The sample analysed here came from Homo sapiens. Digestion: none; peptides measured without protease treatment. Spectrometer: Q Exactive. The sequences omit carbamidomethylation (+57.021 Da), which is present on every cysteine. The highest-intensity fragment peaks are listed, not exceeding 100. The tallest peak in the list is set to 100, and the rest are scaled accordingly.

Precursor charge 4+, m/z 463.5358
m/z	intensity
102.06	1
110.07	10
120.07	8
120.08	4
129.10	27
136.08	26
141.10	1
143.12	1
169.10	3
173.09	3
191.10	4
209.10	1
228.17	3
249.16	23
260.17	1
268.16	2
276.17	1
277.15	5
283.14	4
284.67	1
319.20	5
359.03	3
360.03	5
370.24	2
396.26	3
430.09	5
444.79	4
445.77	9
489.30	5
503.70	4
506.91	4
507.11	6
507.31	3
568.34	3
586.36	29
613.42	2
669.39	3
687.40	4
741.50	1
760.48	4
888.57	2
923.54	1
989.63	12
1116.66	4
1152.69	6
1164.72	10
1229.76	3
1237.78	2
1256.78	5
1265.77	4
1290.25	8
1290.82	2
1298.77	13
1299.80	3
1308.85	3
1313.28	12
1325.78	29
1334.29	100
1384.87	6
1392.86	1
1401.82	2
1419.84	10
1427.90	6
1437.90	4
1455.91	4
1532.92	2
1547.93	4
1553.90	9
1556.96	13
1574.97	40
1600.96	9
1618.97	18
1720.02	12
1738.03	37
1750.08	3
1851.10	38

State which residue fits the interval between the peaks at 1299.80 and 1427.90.
The residue mass of lysine (K) is 128.09, which matches the gap of 128.10.

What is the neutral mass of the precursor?
Neutral mass = 4 × (m/z − 1.00728) = 1850.114 Da.

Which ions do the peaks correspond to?
120.07: y1 +T
191.10: y2 +A
319.20: y3 +K
489.30: y5 +AV
586.36: y6 +P
687.40: y7 +T
1299.80: y12
1427.90: y13 +K
1574.97: y14 +F
1738.03: y15 +Y
277.15: b2 +LY
1164.72: b9
1265.77: b10 +T
1532.92: b13 +PAV
102.06: y1-H2O
173.09: y2-H2O
568.34: y6-H2O
284.67: y6-H2O^2
669.39: y7-H2O
507.31: y10-NH3^2
1556.96: y14-H2O
1720.02: y15-H2O
445.77: b7-H2O^2
249.16: a2
1237.78: a10
268.16: PAV internal
370.24: AVKA internal
396.26: PAVK internal
120.08: immonium F
136.08: immonium Y

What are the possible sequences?
LYFKLRSKKTPAVKAT 0.99

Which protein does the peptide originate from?
ATP synthase F(0) complex subunit k, mitochondrial (ATP5MK, Q96IX5), residues 43 to 58.

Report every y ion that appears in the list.
y1, y2, y3, y5, y6, y7, y12, y13, y14 and y15.

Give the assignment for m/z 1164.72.
You are looking at b9 at m/z 1164.72, which corresponds to the first 9 residues (LYFKLRSKK), charge 1+.

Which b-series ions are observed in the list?
b2, b9, b10 and b13.